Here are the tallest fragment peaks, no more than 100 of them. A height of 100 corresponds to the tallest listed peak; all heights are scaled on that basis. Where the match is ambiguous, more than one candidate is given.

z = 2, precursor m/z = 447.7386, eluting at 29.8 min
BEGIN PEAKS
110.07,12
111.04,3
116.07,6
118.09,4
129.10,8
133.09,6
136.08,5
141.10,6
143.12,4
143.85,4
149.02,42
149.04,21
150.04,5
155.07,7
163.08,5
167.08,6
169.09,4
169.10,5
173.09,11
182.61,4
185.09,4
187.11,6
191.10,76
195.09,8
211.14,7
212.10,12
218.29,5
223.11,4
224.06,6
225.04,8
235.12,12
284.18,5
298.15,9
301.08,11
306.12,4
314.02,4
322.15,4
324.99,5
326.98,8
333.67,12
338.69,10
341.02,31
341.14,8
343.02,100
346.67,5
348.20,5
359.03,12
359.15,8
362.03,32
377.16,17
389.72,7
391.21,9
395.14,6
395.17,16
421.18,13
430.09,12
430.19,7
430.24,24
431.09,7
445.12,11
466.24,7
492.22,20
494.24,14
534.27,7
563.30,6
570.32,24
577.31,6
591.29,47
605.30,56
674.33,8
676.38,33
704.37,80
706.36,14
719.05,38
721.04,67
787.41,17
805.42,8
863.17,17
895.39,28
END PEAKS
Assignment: IPHGEAVTA
Confidence: 99%
Calculated mass: 893.4607 Da
Precursor mass error: +2.2 ppm
Share of listed intensity explained: 35%
Backbone bonds with an ion: 6 of 8
Protein's organism: Homo sapiens
Precursor neutral mass: 893.463 Da
Order not shown by the fragments: I1-P2, G4-E5
Assignments: Imm-H 110.07 | y(2)-H2O 173.09 | y(2) 191.10 | b(2) 211.14 | y(7)-H2O^2+ 333.67 | b(3) 348.20 | HGEA internal 395.17 | PHGE internal 421.18 | PHGEA internal 492.22 | b(5) 534.27 | a(6) 577.31 | PHGEAV internal 591.29 | b(6) 605.30 | a(7) 676.38 | b(7) 704.37 | b(8)-H2O 787.41 | b(8) 805.42

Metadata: The sample under study is from Homo sapiens. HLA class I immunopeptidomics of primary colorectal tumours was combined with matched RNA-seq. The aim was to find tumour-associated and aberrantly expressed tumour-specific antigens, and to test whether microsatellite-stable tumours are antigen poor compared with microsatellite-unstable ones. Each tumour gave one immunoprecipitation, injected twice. Recorded for this sample: material: primary tumor tissue (large intestine); clinical group: mucinous adenocarcinoma; extract: HLA class I peptides (W6/32 immunoprecipitation). Was there a digestion step? No, the peptides were measured without protease treatment. Acquisition instrument: Orbitrap Ascend.